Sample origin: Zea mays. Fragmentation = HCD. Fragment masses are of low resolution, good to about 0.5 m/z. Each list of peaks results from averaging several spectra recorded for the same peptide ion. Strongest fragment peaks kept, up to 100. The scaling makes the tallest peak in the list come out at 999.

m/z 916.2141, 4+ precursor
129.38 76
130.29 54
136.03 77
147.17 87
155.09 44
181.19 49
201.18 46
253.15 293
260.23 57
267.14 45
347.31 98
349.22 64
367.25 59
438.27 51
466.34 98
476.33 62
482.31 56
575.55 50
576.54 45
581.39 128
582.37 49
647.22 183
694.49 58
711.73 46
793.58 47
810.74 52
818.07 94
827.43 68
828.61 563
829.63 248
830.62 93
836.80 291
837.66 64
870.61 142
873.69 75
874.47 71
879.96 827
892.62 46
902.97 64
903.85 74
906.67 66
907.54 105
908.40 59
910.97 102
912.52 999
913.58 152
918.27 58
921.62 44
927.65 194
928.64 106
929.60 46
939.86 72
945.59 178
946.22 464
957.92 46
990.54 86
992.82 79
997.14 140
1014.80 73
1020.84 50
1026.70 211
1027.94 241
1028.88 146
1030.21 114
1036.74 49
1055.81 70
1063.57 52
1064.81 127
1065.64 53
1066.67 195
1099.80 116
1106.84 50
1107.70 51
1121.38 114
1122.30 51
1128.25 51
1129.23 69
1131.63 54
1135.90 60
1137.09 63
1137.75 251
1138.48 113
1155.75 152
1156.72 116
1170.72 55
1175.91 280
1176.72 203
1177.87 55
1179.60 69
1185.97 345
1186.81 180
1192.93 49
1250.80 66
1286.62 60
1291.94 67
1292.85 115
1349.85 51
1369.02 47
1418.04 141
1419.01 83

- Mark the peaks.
  147.17 y1, 260.23 y2, 347.31 y3, 476.33 y4, 575.55 y5, 828.61 y8, 927.65 y9, 1026.70 y10, 1155.75 y11, 1292.85 y12, 647.22 y12++, 921.62 y17++, 1014.80 y19++, 990.54 y27+++, 1066.67 y29+++, 1175.91 y32+++, 253.15 b2, 367.25 b3, 466.34 b4, 694.49 b6, 793.58 b7, 892.62 b8, 818.07 b14++, 910.97 b16++, 1064.81 b19++, 1185.97 b21++, 836.80 b22+++, 1418.04 b25++, 945.59 b25+++, 997.14 b27+++, 1030.21 b28+++, 1137.75 y11-H2O, 349.22 b3-H2O, 581.39 b5 or b10++, 1121.38 b20++ or y21-NH3++, 829.63 y8 isotope, 928.64 y9 isotope, 1156.72 y11 isotope

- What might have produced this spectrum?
  HDNVDIVVIRENTEGEYSGLEHEVVPGVVESLK, probability 99%

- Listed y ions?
  y1, y2, y3, y4, y5, y8, y9, y10, y11, y12, y17, y19, y27, y29 and y32.

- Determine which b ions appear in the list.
  b2, b3, b4, b6, b7, b8, b14, b16, b19, b21, b22, b25, b27 and b28.